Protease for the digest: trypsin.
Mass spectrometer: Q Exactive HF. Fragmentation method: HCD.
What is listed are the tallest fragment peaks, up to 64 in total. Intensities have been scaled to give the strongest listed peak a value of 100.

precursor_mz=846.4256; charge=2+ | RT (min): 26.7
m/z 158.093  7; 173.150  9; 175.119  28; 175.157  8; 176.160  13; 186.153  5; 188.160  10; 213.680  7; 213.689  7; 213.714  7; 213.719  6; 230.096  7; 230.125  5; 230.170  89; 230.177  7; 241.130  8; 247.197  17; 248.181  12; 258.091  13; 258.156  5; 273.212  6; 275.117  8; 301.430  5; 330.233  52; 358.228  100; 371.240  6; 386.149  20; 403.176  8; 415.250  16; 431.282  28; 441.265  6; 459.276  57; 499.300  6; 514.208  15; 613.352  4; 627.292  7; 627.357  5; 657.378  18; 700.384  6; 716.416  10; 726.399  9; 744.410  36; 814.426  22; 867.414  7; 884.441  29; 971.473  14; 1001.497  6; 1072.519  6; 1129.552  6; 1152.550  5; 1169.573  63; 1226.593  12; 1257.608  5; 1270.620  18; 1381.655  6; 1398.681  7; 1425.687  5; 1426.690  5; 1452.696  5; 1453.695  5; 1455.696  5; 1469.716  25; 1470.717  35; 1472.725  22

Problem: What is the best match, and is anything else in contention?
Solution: [TMT6plex]-QTPTSPC[Carbamidomethyl]QQLM[Oxidation]R, probability 99%

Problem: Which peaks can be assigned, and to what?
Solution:
- y1-NH3, 158.093
- y1, 175.119
- cleaved tag, 230.170
- y2-CH4SO, 258.156
- a1, 330.233
- b1, 358.228
- y3-CH4SO, 371.240
- internal-PC[Carbamidomethyl]Q, 386.149
- a2, 431.282
- b2-H2O, 441.265
- b2, 459.276
- y4-CH4SO, 499.300
- internal-PC[Carbamidomethyl]QQ, 514.208
- internal-PC[Carbamidomethyl]QQL, 627.292
- y5-CH4SO, 627.357
- b4, 657.378
- a5, 716.416
- b5-H2O, 726.399
- b5, 744.410
- precursor-CH4SO 2+, 814.426
- y7-CH4SO, 884.441
- y8-CH4SO, 971.473
- b7, 1001.497
- y9-CH4SO, 1072.519
- b8, 1129.552
- y10-CH4SO, 1169.573
- b9, 1257.608
- y11-CH4SO, 1270.620